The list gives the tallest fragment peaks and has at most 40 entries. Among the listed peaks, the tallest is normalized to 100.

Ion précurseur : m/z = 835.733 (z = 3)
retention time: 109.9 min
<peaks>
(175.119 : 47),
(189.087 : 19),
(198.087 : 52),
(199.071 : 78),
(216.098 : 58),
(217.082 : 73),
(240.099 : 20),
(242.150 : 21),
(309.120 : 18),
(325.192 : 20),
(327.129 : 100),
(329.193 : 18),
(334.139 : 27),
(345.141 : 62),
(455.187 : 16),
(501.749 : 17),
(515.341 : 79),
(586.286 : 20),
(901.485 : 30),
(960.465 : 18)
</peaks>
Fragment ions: y1 175.119, y4 515.341, y8 901.485, y18^2 960.465, b3 216.098, b4 345.141, b6 586.286, b3-18 198.087, b4-18 327.129, b5-18 455.187, internal SE-28 189.087, internal SE-18 199.071, internal SE 217.082, internal QL 242.150, internal FAD 334.139
Proposed peptides:
1. GASEQLFADVEAEAADAAEDLRAR | 90%
Modifications: none
Chemical formula: C104H165N31O41
Calculated monoisotopic mass: 2504.1779 Da
Bond coverage: 6 of 23

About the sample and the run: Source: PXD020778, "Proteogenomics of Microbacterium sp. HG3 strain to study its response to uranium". Sample source (organism): Microbacterium sp. Conditions of this sample: strain: HG3. Peptides were produced with trypsin as the protease. MS instrument: Q Exactive HF.